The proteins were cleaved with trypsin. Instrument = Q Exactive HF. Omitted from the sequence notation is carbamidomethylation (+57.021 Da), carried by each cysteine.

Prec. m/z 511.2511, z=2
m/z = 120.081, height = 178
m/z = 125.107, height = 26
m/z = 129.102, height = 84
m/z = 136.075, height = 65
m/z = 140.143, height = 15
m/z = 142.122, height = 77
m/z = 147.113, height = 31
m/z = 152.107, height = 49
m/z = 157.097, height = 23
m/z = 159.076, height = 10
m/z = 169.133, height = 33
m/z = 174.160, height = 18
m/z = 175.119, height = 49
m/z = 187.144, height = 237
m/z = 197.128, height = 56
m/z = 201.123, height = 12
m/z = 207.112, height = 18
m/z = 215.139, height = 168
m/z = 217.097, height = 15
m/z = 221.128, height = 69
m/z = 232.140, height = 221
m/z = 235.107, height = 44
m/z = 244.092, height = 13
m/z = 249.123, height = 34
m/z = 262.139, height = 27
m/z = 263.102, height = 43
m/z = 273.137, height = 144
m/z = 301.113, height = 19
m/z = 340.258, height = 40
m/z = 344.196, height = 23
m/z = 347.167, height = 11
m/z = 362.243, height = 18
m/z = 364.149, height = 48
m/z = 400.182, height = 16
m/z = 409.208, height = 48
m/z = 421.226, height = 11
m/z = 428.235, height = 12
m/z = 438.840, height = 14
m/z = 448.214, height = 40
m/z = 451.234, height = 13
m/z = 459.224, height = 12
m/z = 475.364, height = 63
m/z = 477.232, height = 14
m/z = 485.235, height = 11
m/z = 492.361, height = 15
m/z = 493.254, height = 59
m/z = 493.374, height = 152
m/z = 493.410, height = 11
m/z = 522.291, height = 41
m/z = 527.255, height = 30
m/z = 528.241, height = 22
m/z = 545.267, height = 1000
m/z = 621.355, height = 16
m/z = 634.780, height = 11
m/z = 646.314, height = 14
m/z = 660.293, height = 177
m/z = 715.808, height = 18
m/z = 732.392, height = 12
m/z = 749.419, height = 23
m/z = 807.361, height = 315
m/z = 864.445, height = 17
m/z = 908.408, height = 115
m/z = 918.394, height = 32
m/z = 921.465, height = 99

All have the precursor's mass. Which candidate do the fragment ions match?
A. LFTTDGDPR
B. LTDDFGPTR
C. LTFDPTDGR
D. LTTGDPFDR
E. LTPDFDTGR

Result: C, LTFDPTDGR. Matched b and y ions per candidate: 3 for A, 4 for B, 11 for C, 4 for D and 6 for E.

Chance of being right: 99%
Interpreted peaks:
* 175.12 = y1
* 232.14 = y2
* 347.17 = y3
* 448.21 = y4
* 545.27 = y5
* 273.14 = y5++
* 660.29 = y6
* 807.36 = y7
* 908.41 = y8
* 215.14 = b2
* 477.23 = b4
* 527.26 = y5-H2O
* 528.24 = y5-NH3
* 197.13 = b2-H2O
* 344.20 = b3-H2O
* 459.22 = b4-H2O
* 187.14 = a2
* 221.13 = internal TF-CO
* 235.11 = internal FD-CO
* 249.12 = internal TF
* 263.10 = internal FD
* 364.15 = internal TFD
* 120.08 = imm(F)
Likely co-fragmented peptide: VGDQVLFDK, 2+, precursor 510.77. Ions: y1 147.11, b2 157.10, y2 262.14, b4 400.18, y3 409.21, y4 522.29, y5 621.36, y6 749.42, y7 864.45, y8 921.47